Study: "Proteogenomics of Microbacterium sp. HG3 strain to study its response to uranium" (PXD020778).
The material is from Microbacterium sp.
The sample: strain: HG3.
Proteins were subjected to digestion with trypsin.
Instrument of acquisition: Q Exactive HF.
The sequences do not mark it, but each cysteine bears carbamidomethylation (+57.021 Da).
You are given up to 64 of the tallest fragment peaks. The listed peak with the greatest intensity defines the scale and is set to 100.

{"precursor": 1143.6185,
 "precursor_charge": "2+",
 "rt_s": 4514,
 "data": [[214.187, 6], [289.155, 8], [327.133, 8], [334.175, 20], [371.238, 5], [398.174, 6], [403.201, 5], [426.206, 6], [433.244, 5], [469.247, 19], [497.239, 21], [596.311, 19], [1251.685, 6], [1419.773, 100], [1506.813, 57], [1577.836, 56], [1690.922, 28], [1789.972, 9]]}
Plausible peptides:
* VAYYVIASPAGAYFTGGVKPVR	fairly high, 90%
PTMs: none
Molecular formula: C109H164N26O28
Calculated monoisotopic mass: 2285.2208 Da
Share of listed intensity explained: 90%
Cleavages seen: 8 of 21
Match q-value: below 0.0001
Order not shown by the fragments: V1-Y3, P9-A10, G11-K19, P20-R22
Peaks accounted for:
- y14, 1419.77
- y15, 1506.81
- y16, 1577.84
- y17, 1690.92
- b4, 497.24
- b3, 334.18
- b5, 596.31
- a4, 469.25
- y18, 1789.97
- int(YY), 327.13
- y12, 1251.69
- y3, 371.24